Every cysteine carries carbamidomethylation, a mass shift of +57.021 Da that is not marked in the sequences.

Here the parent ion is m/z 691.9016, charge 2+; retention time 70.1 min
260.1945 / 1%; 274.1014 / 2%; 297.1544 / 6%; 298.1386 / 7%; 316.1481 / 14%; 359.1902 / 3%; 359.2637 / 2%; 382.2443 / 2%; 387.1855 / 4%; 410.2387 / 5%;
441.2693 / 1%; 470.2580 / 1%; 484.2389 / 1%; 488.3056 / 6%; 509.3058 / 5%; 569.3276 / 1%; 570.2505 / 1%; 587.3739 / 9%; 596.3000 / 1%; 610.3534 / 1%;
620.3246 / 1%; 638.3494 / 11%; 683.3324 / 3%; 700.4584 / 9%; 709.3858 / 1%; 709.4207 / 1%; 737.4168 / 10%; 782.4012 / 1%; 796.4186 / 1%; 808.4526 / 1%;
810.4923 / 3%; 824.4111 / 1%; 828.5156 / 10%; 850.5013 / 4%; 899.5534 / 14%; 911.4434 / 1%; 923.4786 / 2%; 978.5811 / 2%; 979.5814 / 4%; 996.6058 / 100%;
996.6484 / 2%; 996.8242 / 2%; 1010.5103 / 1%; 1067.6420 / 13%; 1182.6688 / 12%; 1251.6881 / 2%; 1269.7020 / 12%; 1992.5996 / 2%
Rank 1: ISDAPAQLVEVLK [0.45]; alternatively ISDAPAQIVEVLK [0.45]
Measured neutral mass: 1381.789 Da
What each peak is (first sequence): {"996.6058": "y9", "899.5534": "y8", "316.1481": "b3", "1067.6420": "y10", "1269.7020": "y12", "1182.6688": "y11", "638.3494": "internal-PAQLVE", "828.5156": "y7", "587.3739": "y5", "700.4584": "y6", "298.1386": "b3-H2O", "297.1544": "internal-PAQ", "488.3056": "y4", "410.2387": "internal-PAQL", "509.3058": "internal-PAQLV", "387.1855": "b4", "979.5814": "y9-NH3", "359.1902": "a4", "683.3324": "b7", "274.1014": "internal-SDA", "1251.6881": "y12-H2O", "359.2637": "y3", "260.1945": "y2", "441.2693": "internal-LVEV", "470.2580": "internal-QLVE", "796.4186": "b8", "484.2389": "b5"}

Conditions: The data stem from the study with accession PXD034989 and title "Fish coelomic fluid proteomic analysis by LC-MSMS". The protein sample was treated with trypsin for digestion. Measured on timsTOF Pro.